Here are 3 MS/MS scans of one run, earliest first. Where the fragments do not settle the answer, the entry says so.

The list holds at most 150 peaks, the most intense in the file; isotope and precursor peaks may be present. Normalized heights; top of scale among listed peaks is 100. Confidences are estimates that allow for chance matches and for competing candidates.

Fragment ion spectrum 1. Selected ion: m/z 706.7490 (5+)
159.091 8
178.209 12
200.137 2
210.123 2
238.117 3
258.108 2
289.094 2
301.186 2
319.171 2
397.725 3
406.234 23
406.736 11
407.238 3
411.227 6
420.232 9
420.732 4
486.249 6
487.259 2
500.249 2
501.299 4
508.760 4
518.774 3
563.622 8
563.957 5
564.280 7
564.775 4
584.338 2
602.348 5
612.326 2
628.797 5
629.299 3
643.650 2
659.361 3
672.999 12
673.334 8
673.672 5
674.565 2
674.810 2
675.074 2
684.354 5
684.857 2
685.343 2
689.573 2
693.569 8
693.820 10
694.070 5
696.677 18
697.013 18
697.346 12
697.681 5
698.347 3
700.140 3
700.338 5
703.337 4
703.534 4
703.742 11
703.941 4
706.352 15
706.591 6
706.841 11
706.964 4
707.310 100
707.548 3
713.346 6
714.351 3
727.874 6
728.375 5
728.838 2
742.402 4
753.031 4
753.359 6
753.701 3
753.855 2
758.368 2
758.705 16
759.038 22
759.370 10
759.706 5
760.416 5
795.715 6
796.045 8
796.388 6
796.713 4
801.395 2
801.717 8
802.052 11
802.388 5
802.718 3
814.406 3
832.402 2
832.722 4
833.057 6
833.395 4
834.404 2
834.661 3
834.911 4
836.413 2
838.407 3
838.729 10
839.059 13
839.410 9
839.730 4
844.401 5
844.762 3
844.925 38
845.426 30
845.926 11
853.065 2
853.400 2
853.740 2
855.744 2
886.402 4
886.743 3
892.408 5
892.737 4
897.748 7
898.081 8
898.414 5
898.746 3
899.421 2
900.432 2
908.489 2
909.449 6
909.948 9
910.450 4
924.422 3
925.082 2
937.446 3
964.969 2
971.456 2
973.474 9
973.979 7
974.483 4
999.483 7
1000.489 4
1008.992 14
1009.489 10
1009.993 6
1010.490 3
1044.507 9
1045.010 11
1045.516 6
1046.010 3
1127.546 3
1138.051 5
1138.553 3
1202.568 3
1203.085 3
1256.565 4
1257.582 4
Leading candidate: KATTVTGT[-18.0106]PC[+57.0215]QEWAAQEPHSHRIFTPETNPR (50%) or KATTVTGTPC[+57.0215]QE[-18.0106]WAAQEPHSHRIFTPETNPR (20%) or KATTVT[-18.0106]GTPC[+57.0215]QEWAAQEPHSHRIFTPETNPR (5%) or something unlisted (25%)
The fragments leave the site open.
Explained peaks for the first candidate: 844.925 y14^2, 845.426 y14^2 iso1, 759.038 y19^3 iso1, 696.677 y18^3, 697.013 y18^3 iso1, 758.705 y19^3, 1008.992 y17^2, 672.999 y17^3, 697.346 y18^3 iso2, 802.052 y20^3 iso1, 845.926 y14^2 iso2, 1045.010 y18^2 iso1, 1009.489 y17^2 iso1, 759.370 y19^3 iso2, 909.948 y15^2 iso1, 1044.507 y18^2, 973.474 y16^2, 420.232 b9^2, 673.334 y17^3 iso1, 563.622 y14^3, 801.717 y20^3, 159.091 imm. W, 898.081 y22^3 iso1, 999.483 b10, 973.979 y16^2 iso1, 564.280 b11^2, 897.748 y22^3, 727.874 y12^2, 1045.516 y18^2 iso2, 909.449 y15^2, 1009.993 y17^2 iso2, 411.227 b9-H2O^2, 713.346 y6, 759.706 y19^3 iso3, 673.672 y17^3 iso2, 628.797 b12^2, 844.401 y21^3, 728.375 y12^2 iso1, 802.388 y20^3 iso2, 898.414 y22^3 iso2, 697.681 y18^3 iso3, 602.348 b6, 684.354 y11^2, 563.957 y14^3 iso1, 1257.582 y21-NH3^2, 501.299 b5, 703.337 precursor-NH3^5, 420.732 b9^2 iso1, 703.534 precursor-NH3^5 iso1, 742.402 b8, 910.450 y15^2 iso2, 974.483 y16^2 iso2, 1256.565 b12, 1000.489 b10 iso1, 1046.010 y18^2 iso3, 898.746 y22^3 iso3, 238.117 internal GT[-18.0106]P, 1127.546 b11, 629.299 b12^2 iso1, 659.361 b7, 802.718 y20^3 iso3, 1010.490 y17^2 iso3, 714.351 y6 iso1, 814.406 y7, 584.338 b6-H2O, 900.432 y15-H2O^2, 500.249 b10^2, 258.108 internal QE, 200.137 b2, 836.413 y14-NH3^2, 301.186 b3, 684.857 y11^2 iso1, 964.969 y16-NH3^2, 289.094 internal C[+57.0215]Q, 487.259 y4

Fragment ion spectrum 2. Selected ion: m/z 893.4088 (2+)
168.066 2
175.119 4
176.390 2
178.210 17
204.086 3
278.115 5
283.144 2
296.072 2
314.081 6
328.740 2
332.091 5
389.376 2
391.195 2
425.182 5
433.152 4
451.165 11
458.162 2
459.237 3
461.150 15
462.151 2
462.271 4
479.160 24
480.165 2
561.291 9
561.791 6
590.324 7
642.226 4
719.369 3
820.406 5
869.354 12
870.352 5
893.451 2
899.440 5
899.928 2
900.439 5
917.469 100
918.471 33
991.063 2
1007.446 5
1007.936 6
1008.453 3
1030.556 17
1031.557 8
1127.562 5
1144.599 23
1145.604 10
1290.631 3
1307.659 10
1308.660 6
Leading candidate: C[+39.9949]STFYNLPTEQSSLR (70%) or something unlisted (30%)
Explained peaks: 917.469 y8, 918.471 y8 iso1, 479.160 b4, 1144.599 y10, 1030.556 y9, 461.150 b4-H2O, 869.354 b7, 451.165 a4, 1145.604 y10 iso1, 1307.659 y11, 1031.557 y9 iso1, 590.324 y5, 314.081 b3-H2O, 1308.660 y11 iso1, 1127.562 y10-NH3, 820.406 y7, 425.182 internal FYN, 278.115 internal YN, 332.091 b3, 870.352 b7 iso1, 642.226 b5, 462.271 y4, 175.119 y1, 459.237 y8^2, 719.369 y6, 1290.631 y11-NH3, 391.195 internal YNL, 480.165 b4 iso1, 462.151 b4-H2O iso1

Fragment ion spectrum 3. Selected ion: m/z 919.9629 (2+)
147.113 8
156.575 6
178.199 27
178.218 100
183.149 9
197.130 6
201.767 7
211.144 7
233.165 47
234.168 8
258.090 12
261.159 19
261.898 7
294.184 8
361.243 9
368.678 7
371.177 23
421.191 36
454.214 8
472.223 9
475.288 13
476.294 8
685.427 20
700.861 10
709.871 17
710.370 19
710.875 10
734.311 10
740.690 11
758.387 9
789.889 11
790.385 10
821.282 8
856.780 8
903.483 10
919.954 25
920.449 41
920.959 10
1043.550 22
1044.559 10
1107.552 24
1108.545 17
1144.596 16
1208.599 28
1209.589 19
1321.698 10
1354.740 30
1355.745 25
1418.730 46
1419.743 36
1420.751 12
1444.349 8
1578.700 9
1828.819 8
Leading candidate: FIC[+57.0215]PLTGM[+15.9949]W[+31.9898]PINTLK (90%)
Explained peaks: 233.165 a2, 1418.730 y12, 1419.743 y12 iso1, 421.191 b3, 1354.740 y12-CH4SO, 1208.599 y10, 1355.745 y12-CH4SO iso1, 1107.552 y9, 371.177 internal IC[+57.0215]P, 1043.550 y9-CH4SO, 685.427 y6, 710.370 y12^2 iso1, 261.159 b2, 709.871 y12^2, 1144.596 y10-CH4SO, 475.288 y4, 1420.751 y12 iso2, 258.090 internal C[+57.0215]P, 789.889 y13^2, 790.385 y13^2 iso1, 1321.698 y11, 903.483 y7, 700.861 y12-H2O^2, 710.875 y12^2 iso2, 1044.559 y9-CH4SO iso1, 472.223 internal C[+57.0215]PLT, 361.243 y3, 183.149 internal PL-CO, 234.168 a2 iso1, 147.113 y1, 476.294 y4 iso1, 211.144 internal PL

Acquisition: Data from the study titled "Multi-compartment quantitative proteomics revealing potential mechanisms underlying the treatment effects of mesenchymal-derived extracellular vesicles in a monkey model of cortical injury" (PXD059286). Sample: Macaca mulatta. Experimental condition: material: depleted plasma; health: cortical injury of primary motor cortex; time: 14 days after injury (before second infusion). Digestion: trypsin. The instrument in this experiment was Orbitrap Fusion Lumos; ions were fragmented by HCD.